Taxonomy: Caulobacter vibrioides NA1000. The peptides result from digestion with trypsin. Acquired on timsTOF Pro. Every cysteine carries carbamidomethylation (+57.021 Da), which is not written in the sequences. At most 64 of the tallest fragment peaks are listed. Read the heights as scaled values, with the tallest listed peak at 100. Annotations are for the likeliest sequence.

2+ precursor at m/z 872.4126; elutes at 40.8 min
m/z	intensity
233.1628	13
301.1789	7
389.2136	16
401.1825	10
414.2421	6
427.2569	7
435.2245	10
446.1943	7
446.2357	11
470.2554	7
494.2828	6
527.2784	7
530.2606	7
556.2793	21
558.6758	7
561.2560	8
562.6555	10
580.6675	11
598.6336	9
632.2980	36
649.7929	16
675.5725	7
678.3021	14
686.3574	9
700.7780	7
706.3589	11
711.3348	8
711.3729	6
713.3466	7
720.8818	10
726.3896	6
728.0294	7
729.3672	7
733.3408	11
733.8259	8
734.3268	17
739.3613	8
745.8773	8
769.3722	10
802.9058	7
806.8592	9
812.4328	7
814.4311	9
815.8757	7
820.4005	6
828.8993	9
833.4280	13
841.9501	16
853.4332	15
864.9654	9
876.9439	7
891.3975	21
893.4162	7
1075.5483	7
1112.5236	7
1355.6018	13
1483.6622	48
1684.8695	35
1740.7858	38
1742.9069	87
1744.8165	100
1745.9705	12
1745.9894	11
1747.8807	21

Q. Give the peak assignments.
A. 1483.6622: y12, 632.2980: y5, 891.3975: y7, 389.2136: b3, 649.7929: y10^2+, 853.4332: b7, 678.3021: y11^2+, 233.1628: a2, 1355.6018: y11, 706.3589: b6, 733.3408: y12-H2O^2+, 446.2357: b4, 806.8592: y13-H2O^2+, 561.2560: y4, 733.8259: y12-NH3^2+, 446.1943: y7^2+, 713.3466: y6-H2O, 1112.5236: b9, 815.8757: y13^2+

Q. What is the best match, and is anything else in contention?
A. {"LFQGPYFCVAQEER": "99%"}

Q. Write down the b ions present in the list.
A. b3, b4, b6, b7 and b9.

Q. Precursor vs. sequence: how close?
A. Theoretical m/z = 872.4116, thus error = +1.1 ppm.

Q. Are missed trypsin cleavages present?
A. No.